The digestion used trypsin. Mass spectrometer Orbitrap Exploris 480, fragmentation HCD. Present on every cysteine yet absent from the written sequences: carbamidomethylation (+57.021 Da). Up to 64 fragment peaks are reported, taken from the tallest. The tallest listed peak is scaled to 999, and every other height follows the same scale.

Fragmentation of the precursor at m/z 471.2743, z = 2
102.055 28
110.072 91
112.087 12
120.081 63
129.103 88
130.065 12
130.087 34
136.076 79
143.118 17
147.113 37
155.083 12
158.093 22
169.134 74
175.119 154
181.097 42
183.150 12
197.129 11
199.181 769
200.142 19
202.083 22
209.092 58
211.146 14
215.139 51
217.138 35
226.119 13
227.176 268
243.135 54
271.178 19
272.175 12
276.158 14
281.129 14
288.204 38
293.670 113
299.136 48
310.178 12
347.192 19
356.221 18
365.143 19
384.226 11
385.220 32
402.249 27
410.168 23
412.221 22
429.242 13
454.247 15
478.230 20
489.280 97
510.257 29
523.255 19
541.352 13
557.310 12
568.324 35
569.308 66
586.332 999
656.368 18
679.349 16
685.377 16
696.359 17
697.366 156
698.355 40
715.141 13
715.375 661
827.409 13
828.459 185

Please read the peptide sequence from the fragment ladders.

Precursor (2+) at m/z 471.2743: neutral mass 940.534 Da.

From the C-terminus, the y series, with water plus one proton (19.018) as its origin:
y1 175.119: +156.101 = R
y2 288.204: +113.085 = L/I
y3 402.249: +114.045 = N
y4 489.280: +87.031 = S
y5 586.332: +97.052 = P
y6 715.375: +129.043 = E
y7 828.459: +113.084 = L/I
Interval from the last y ion to the full peptide (MH+): 113.08 = L/I

b ions in order from the N-terminus, measured from a proton (1.007):
b2 227.176: +226.169 = a mass that would fit L/I + L/I
b3 356.221: +129.045 = E

IIEPSNIR matches; calculated mass 940.534 Da. Telling L from I takes more than these masses.

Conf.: 0.99
Annotated peaks: [(102.055, "immonium E"), (112.087, "immonium R-NH3"), (158.093, "y1-NH3"), (175.119, "y1"), (199.181, "a2"), (202.083, "int SN"), (215.139, "int IE-CO"), (227.176, "b2"), (243.135, "int IE"), (271.178, "y2-NH3"), (288.204, "y2"), (293.670, "y5^2+"), (299.136, "int PSN"), (356.221, "b3"), (385.220, "y3-NH3"), (402.249, "y3"), (412.221, "int PSNI"), (489.280, "y4"), (568.324, "y5-H2O"), (569.308, "y5-NH3"), (586.332, "y5"), (697.366, "y6-H2O"), (698.355, "y6-NH3"), (715.375, "y6"), (828.459, "y7")]